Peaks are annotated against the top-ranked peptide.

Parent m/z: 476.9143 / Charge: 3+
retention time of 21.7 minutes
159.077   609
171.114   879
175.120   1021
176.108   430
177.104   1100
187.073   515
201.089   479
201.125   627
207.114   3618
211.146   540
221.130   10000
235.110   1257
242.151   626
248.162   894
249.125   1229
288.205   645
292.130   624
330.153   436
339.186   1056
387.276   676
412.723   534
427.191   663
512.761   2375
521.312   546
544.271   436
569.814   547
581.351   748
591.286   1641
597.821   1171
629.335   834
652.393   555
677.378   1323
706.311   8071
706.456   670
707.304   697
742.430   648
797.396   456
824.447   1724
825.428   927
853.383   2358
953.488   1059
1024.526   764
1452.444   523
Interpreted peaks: 175.120 (y1) | 288.205 (y2) | 387.276 (y3) | 581.351 (y4) | 652.393 (y5) | 824.447 (y7) | 412.723 (y7²⁺) | 953.488 (y8) | 1024.526 (y9) | 512.761 (y9²⁺) | 597.821 (y11²⁺) | 235.110 (b2) | 292.130 (b3) | 207.114 (a2) | 242.151 (AGL internal)
Match: YAGLAEGDAH[Carbamidomethyl]VIR [probable]
Matched intensity: 31% | Taxon: Methylocapsa palsarum | Precursor neutral mass: 1427.721 Da | Order not shown by the fragments: Y1-A2, G7-D8

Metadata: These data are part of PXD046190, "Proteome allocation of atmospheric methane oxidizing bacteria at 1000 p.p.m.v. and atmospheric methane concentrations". The study's record names Methylocystis rosea SV97 and Methylocapsa palsarum. Sample details: strain: MG08; material: cells from filter culture. The proteins were cleaved with trypsin. MS instrument: Orbitrap Exploris 480 | fragmentation: HCD.